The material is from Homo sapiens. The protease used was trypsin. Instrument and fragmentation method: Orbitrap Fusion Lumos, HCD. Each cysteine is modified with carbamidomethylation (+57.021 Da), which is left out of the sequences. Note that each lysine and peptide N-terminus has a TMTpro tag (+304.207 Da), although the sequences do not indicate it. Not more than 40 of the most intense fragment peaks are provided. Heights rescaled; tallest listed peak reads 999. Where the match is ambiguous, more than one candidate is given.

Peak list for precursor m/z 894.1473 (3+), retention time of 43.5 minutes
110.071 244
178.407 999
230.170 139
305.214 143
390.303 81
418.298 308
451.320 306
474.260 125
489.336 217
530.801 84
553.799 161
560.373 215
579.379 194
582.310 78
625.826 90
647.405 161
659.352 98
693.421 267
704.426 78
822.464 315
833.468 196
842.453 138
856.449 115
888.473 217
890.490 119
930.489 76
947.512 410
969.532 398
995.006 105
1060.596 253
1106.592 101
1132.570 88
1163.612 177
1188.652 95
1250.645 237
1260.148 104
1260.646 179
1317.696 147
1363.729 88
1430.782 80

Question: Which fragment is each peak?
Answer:
- y1, 451.32
- y2, 579.38
- y3, 693.42
- y4, 822.46
- y5, 969.53
- y6, 1106.59
- y6++, 553.80
- y7, 1163.61
- y7++, 582.31
- y8, 1250.65
- y8++, 625.83
- y9, 1363.73
- b1, 418.30
- b2, 489.34
- b3, 560.37
- b4, 647.41
- b5, 704.43
- b6, 833.47
- b7, 890.49
- b8, 947.51
- b9, 1060.60
- b10, 1188.65
- b11, 1317.70
- b12, 1430.78
- b15++, 856.45
- a1, 390.30
- precursor-NH3+++, 888.47
- Imm-H, 110.07
- tag ion, 305.21

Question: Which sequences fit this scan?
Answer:
1. LAASGEGGLQELSGHFENQK - 99%

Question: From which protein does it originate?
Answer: Drebrin (DBN1, Q16643), residues 43 to 62.

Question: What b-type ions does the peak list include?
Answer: b1, b2, b3, b4, b5, b6, b7, b8, b9, b10, b11, b12 and b15.